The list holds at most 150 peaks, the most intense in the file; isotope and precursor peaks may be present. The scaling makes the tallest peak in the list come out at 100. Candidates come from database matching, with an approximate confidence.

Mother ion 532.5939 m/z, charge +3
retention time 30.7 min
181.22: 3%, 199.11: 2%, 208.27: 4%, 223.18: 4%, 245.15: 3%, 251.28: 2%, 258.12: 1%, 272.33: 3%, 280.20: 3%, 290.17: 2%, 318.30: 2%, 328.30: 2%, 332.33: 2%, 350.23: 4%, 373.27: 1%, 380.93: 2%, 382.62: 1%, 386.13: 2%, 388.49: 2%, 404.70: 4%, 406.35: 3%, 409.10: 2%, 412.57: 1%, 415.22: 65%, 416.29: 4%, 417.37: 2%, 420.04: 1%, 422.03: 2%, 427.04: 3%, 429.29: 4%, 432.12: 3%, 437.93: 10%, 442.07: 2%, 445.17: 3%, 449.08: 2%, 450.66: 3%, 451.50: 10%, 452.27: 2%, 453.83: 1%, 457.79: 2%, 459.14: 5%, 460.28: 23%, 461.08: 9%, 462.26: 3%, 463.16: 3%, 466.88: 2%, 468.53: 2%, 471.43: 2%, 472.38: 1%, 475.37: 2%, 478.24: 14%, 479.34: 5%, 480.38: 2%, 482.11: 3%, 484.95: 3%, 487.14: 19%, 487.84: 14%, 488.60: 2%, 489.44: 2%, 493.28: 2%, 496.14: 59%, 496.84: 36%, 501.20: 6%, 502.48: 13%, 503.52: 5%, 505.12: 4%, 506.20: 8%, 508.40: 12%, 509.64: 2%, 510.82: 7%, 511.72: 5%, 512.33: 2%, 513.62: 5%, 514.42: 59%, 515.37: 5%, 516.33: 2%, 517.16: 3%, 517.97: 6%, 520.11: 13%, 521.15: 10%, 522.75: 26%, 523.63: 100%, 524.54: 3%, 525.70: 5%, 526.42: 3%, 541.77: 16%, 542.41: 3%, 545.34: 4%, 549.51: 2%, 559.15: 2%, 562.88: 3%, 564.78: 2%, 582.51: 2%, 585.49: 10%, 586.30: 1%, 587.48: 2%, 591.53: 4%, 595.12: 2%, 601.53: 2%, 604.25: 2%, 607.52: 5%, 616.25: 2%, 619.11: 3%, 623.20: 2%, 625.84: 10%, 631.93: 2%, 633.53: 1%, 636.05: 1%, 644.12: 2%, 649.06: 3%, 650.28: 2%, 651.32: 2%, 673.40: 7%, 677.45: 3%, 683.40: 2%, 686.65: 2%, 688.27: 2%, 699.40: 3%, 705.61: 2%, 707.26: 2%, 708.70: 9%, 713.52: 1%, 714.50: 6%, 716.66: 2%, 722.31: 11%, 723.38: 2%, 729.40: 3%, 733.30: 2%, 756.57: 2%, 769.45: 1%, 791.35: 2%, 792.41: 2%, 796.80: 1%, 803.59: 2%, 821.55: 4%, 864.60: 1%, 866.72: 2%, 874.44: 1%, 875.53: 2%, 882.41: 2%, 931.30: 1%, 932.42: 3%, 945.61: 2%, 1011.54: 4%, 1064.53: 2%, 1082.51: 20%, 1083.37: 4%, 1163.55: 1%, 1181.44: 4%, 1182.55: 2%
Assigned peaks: 181.22 -> y1 +R[+6.0201]; 415.22 -> y3 +PH; 514.42 -> y4 +V; 585.49 -> y5 +A; 714.50 -> y6 +E; 437.93 -> y7++ +C[+57.0215]; 673.40 -> y11++; 487.14 -> y12+++ +L; 350.23 -> b3 +HLV; 478.24 -> b4 +Q; 722.31 -> b6 +ED; 506.20 -> b8++ +C[+57.0215]E; 1082.51 -> b9 +A; 541.77 -> b9++; 708.70 -> b12++ +VPH; 460.28 -> b4-H2O; 223.18 -> a2; 416.29 -> y3 iso1; 479.34 -> b4 iso1; 515.37 -> y4 iso1; 586.30 -> y5 iso1; 723.38 -> b6 iso1; 1083.37 -> b9 iso1
Candidate peptides:
- HLVQEDC[+57.0215]EAVPHR[+6.0201]	almost certain
Formula: C60[13C]6H104N22O22S
Calculated mass: 1594.7618 Da
Intensity explained: 34%
Bond coverage: 10 of 12
Protein: Protein arginine N-methyltransferase 7 (Prmt7, Q922X9)
Measured neutral mass: 1594.760 Da

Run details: The sample under study is from Mus musculus. Sample conditions: strain: TtT/GF; material: cultured cells; silac mix: vehicle (light) and TGFβ (heavy); fraction: fraction 7. Proteins were subjected to digestion with trypsin. Mass spectrometer: LTQ Orbitrap. The fragment scans are low resolution (about ±0.5 m/z).